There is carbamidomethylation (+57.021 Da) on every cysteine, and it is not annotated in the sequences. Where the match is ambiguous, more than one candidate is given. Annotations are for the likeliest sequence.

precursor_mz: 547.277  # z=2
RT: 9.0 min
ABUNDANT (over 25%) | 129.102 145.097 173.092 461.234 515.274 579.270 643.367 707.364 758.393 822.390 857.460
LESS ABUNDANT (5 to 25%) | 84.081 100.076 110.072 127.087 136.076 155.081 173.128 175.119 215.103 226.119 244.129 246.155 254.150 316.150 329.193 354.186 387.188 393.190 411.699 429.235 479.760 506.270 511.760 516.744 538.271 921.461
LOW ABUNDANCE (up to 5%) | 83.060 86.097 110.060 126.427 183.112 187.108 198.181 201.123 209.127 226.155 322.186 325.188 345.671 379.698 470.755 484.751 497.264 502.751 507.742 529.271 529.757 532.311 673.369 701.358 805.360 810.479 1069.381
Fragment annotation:
mz,ion
175.12,y1 +R
246.16,y2 +A
393.19,y3 +M(ox)
579.27,y4 +W
707.36,y5 +K
354.19,y5(2+)
822.39,y6 +D
411.70,y6(2+)
921.46,y7 +V
461.23,y7(2+)
511.76,y8(2+) +T
173.09,b2 +AT
387.19,b4 +VD
515.27,b5 +K
701.36,b6 +W
329.19,y3-CH4SO
643.37,y5-CH4SO
322.19,y5-CH4SO(2+)
345.67,y5-NH3(2+)
758.39,y6-CH4SO
805.36,y6-NH3
379.70,y6-CH4SO(2+)
857.46,y7-CH4SO
429.24,y7-CH4SO(2+)
479.76,y8-CH4SO(2+)
502.75,y8-H2O(2+)
155.08,b2-H2O
254.15,b3-H2O
497.26,b5-H2O
145.10,a2
673.37,a6
538.27,precursor-H2O(2+)
173.13,int(TV-CO)
183.11,int(TV-H2O)
187.11,int(VD-CO)
201.12,int(TV)
215.10,int(VD)
244.13,int(DK)
316.15,int(TVD)
84.08,Imm-K-NH3
Top candidate: ATVDKWM(ox)AR
Posterior probability: 99%
Modifications: oxidation on M7; Formula: C47H76N14O14S; Share of listed intensity explained: 84%; Bond coverage: 8 of 8; Source protein: Amine oxidase domain-containing protein (SMACR_02745, A0A8S8ZZT3); Residues: 683-691; Neutral mass: 1092.539 Da; Order not fixed by the main ion series: none

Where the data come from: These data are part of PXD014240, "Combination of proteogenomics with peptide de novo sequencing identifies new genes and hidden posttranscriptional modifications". Organism: Sordaria macrospora. Sample conditions: strain: R19027 (wild type); genotype: wild type; genome: PRJNA391581; material: mycelium; time: 7 days; medium: BMM liquid medium; method: trypsin digestion, pH 8. Cleavage enzyme: trypsin.